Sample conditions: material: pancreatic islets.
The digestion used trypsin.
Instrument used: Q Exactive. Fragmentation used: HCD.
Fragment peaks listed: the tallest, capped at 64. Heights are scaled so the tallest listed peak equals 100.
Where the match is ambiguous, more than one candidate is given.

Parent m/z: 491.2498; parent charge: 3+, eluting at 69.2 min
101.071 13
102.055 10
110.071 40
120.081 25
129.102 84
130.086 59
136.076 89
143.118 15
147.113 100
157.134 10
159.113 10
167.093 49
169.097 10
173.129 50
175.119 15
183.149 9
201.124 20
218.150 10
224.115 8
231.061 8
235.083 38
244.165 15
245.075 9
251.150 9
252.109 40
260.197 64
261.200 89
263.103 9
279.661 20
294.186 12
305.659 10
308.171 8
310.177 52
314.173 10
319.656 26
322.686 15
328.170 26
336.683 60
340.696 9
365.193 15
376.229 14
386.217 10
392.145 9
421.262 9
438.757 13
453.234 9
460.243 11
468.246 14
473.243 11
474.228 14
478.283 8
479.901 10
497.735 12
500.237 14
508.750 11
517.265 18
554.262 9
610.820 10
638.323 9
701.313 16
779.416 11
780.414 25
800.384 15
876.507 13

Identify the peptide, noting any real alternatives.
NHLLH[Carbamidomethyl]VFDEYK
Assignment confidence: probable, 90%

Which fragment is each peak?
147.113: y1, 136.076: Y immonium, 129.102: y1-H2O, 336.683: b5²⁺, 130.086: y1-NH3, 310.177: y2, 252.109: b2, 110.071: H immonium, 235.083: b2-NH3, 328.170: b5-NH3²⁺, 120.081: F immonium, 517.265: b8²⁺, 701.313: y5, 365.193: b3, 800.384: y6, 497.735: y7²⁺, 508.750: b8-NH3²⁺, 102.055: E immonium, 610.820: y9²⁺, 386.217: b6²⁺, 392.145: int FDE, 453.234: y10³⁺, 263.103: int FD, 245.075: int DE, 251.150: int HL, 224.115: a2, 478.283: b4, 308.171: int LH[Carbamidomethyl]